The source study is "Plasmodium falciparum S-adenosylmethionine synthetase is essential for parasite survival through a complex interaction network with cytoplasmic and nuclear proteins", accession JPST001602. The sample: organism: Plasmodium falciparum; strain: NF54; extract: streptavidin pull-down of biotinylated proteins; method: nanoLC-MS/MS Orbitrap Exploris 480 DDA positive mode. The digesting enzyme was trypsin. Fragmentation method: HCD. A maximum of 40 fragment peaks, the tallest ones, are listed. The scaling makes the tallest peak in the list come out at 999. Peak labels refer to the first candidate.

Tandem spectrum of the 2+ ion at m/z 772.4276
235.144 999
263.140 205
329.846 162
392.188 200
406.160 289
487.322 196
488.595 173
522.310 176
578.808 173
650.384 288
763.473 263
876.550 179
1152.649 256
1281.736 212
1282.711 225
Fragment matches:
235.144,a2
263.140,b2
392.188,b3
406.160,internal EFE
487.322,y4
650.384,y5
763.473,y6
876.550,y7
1152.649,y9
Interpretation: YVEFEIIYNLLK, 99%
Mods: none
Chemical formula: C76H114N14O20
Monoisotopic mass: 1542.8334 Da
Matched intensity: 72%
Neutral mass: 1542.841 Da